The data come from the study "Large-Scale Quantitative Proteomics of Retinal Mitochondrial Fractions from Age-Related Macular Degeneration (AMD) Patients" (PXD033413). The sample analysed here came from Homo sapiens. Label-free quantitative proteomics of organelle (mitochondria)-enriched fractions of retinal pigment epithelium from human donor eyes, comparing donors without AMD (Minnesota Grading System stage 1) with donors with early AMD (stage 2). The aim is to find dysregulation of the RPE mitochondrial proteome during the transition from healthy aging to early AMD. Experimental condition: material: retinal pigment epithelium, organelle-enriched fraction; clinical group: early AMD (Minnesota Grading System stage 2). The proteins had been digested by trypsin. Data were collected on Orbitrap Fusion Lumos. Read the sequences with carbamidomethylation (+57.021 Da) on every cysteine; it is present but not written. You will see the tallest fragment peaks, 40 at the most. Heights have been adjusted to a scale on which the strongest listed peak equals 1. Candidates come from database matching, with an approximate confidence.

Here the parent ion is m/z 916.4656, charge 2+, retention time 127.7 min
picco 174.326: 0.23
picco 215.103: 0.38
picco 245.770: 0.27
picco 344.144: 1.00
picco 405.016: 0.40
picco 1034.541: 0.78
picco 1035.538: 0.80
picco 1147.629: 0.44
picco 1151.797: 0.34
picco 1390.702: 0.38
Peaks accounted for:
m/z 1034.54: y8
m/z 1147.63: y9 +I
m/z 215.10: b2 +VD
m/z 344.14: b3 +E
m/z 1035.54: y8 13C
Candidate: VDEVNQIMETNLWLK
Posterior probability: 0.90
Mods: none
Chemical formula: C81H130N20O26S
Calculated mass: 1830.9186 Da
Taxon: Homo sapiens
Measured neutral mass: 1830.917 Da